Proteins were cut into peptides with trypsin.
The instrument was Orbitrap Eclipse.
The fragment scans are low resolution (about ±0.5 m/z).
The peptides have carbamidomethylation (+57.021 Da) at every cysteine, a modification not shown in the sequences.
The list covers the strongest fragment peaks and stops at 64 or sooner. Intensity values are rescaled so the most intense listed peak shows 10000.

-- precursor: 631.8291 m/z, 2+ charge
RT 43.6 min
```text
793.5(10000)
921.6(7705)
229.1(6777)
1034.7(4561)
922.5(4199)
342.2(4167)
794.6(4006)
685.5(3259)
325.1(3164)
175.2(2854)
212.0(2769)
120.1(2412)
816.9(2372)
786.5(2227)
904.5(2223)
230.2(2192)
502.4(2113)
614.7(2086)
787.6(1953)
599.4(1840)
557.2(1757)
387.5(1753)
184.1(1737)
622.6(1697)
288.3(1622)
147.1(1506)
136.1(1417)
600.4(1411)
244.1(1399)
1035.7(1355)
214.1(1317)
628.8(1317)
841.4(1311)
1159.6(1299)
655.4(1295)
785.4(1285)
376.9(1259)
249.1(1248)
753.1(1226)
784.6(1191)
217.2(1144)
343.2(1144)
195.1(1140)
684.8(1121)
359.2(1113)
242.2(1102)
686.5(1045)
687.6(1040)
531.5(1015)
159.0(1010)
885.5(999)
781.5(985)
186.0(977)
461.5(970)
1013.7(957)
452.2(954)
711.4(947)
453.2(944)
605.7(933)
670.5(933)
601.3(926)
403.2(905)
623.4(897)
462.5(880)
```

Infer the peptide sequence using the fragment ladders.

The precursor is at m/z 631.8291, its charge is 2+, and its neutral mass is 1261.644 Da.

Here is the y series, read from the C-terminus and starting from water plus a proton (19.018):
y1 175.2: +156.2 = R
y2 288.3: +113.1 = L/I
y3 387.5: +99.2 = V
y4 502.4: +114.9 = D
y6 793.5: +291.1 = a gap that fits C(+57.02) + M, or K/Q + Y (order open)
y7 921.6: +128.1 = K/Q
y8 1034.7: +113.1 = L/I
Delta (MH+ - last y): 228.0 = a gap that fits D + L/I, or E + V, or M + P, or N + N (order open)

b ladder, read from the N-terminal end, beginning with a proton (1.007):
b2 229.1: +228.1 = a gap that fits D + L/I, or E + V, or M + P, or N + N (order open)
b3 342.2: +113.1 = L/I

What the steps support is [gap 228.1]L(K/Q)[gap 291.1]DVLR; they leave the rest open. Each L may be isoleucine.

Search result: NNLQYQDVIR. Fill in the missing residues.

- NN: calculated 228.086, observed 228.1
- YQ: calculated 291.122, observed 291.1
Its calculated mass is 1261.641 Da, and the precursor gives 1261.644.

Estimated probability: 99%
Fragment ions: 136.1 (Imm-Y) | 175.2 (y1) | 229.1 (b2) | 288.3 (y2) | 342.2 (b3) | 387.5 (y3) | 461.5 (y7 2+) | 502.4 (y4) | 793.5 (y6) | 794.6 (y6 13C) | 904.5 (y7-NH3) | 921.6 (y7) | 922.5 (y7 13C) | 1034.7 (y8) | 1035.7 (y8 13C)